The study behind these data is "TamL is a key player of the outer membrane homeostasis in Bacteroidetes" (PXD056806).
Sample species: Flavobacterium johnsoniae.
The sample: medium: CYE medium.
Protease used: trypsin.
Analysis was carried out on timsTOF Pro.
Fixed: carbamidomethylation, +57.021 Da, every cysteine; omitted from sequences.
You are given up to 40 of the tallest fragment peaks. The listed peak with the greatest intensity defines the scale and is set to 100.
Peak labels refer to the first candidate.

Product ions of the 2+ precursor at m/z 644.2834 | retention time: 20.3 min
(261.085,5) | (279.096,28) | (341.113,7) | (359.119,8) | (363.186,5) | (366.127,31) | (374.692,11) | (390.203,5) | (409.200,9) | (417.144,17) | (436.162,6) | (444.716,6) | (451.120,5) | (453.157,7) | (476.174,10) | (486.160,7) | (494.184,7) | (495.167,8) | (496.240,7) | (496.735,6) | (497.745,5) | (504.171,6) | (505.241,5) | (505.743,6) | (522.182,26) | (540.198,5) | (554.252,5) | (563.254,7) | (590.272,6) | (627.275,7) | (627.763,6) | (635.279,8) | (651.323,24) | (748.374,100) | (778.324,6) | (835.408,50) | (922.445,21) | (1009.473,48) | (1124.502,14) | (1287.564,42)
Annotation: 390.203 -> y3; 651.323 -> y5; 748.374 -> y6; 374.692 -> y6(2+); 835.408 -> y7; 922.445 -> y8; 1009.473 -> y9; 505.241 -> y9(2+); 1124.502 -> y10; 279.096 -> b2; 366.127 -> b3; 453.157 -> b4; 540.198 -> b5; 409.200 -> y7-18(2+); 496.240 -> y9-18(2+); 496.735 -> y9-17(2+); 261.085 -> b2-18; 522.182 -> b5-18; 635.279 -> p-18(2+); 1287.564 -> p
Best match: YDSSSPNFTNR (very high)
Elemental formula: C54H78N16O21
Calculated mass: 1286.5527 Da
Cleavages seen: 7 of 10
Organism: Flavobacterium johnsoniae
Observed mass: 1286.552 Da
Termini: one end was not made by the enzyme
Order not fixed by the main ion series: N7-F8, T9-R11